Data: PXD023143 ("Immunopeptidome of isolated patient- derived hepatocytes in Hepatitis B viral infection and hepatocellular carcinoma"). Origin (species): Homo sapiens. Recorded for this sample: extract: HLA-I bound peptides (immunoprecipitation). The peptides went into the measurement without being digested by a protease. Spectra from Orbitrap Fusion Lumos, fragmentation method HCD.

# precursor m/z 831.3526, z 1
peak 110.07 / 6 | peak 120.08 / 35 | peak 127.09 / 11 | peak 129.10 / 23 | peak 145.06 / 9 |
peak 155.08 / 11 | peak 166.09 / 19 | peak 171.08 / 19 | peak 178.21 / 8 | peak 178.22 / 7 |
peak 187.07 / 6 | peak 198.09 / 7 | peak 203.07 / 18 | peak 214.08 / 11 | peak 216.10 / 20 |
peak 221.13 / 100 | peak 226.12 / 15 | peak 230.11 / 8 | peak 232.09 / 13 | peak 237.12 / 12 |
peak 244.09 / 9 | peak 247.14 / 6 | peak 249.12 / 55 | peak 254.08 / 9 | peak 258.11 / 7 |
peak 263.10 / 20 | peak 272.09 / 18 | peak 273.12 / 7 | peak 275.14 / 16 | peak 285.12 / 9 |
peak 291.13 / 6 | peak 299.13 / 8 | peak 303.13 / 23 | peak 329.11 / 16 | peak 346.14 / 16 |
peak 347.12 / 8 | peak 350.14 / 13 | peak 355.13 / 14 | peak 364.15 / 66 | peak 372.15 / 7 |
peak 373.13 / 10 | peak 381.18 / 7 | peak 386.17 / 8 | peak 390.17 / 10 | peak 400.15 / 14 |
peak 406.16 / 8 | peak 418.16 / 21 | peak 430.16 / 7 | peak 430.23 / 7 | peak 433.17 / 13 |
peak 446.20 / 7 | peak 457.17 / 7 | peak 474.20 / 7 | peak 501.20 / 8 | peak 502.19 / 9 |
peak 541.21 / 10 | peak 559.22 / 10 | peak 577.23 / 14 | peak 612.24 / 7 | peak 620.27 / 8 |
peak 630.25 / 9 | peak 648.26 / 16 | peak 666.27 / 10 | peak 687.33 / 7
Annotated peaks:
* 120.08 = imm(F)
* 166.09 = y1
* 198.09 = int SGA-H2O
* 214.08 = int SSG-H2O
* 216.10 = int SGA
* 221.13 = a2
* 232.09 = int SSG
* 237.12 = y2
* 249.12 = b2
* 303.13 = int SSGA
* 347.12 = int DSSG
* 350.14 = int FDS
* 364.15 = b3
* 381.18 = y4
* 433.17 = b4-H2O
* 577.23 = b6-H2O
* 648.26 = b7-H2O
* 666.27 = b7
Peptide: TFDSSGAF - 99%
Molecular formula: C37H50N8O14
Error: +0.8 ppm
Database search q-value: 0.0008
Protein's organism: Homo sapiens
Neutral mass: 830.345 Da